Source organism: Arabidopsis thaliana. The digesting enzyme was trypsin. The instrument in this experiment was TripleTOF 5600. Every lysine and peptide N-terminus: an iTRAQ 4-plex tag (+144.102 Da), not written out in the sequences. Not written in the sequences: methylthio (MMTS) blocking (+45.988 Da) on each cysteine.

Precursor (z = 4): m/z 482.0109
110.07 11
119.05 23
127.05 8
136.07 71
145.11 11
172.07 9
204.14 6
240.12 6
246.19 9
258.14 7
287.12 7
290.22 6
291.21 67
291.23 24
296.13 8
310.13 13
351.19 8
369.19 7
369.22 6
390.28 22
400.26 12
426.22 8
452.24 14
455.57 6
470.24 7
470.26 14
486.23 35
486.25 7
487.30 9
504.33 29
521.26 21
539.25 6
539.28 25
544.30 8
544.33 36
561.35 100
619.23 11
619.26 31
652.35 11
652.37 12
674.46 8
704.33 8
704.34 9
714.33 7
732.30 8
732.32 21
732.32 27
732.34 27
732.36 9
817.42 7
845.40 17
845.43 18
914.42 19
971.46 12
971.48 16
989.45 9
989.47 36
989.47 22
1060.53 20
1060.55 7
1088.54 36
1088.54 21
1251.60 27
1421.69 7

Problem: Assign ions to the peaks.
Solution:
- 390.28: y2+
- 504.33: y3+
- 561.35: y4+
- 470.26: b3+
- 619.26: b4+
- 310.13: b4++
- 732.32: b5+
- 845.40: b6+
- 989.47: b8+
- 1088.54: b9+
- 1251.60: b10+
- 1421.69: b12+
- 487.30: y3-NH3+
- 544.33: y4-NH3+
- 351.19: b2-H2O+
- 452.24: b3-H2O+
- 714.33: b5-H2O+
- 914.42: b7-H2O+
- 971.46: b8-H2O+
- 486.23: b8-H2O++
- 204.14: a1+
- 704.33: a5+
- 817.42: a6+
- 110.07: immonium H

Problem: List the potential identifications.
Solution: SHTCLLSGVYIGNVK - 99%

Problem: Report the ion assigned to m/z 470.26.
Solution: Assignment for m/z 470.26: b3+, i.e. the first 3 residues (SHT), charge 1+.

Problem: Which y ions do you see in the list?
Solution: y2, y3 and y4.

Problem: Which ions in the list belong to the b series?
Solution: b3, b4, b5, b6, b8, b9, b10 and b12.

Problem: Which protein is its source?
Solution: Coatomer subunit gamma (At4g34450, Q0WW26), residues 833 to 847.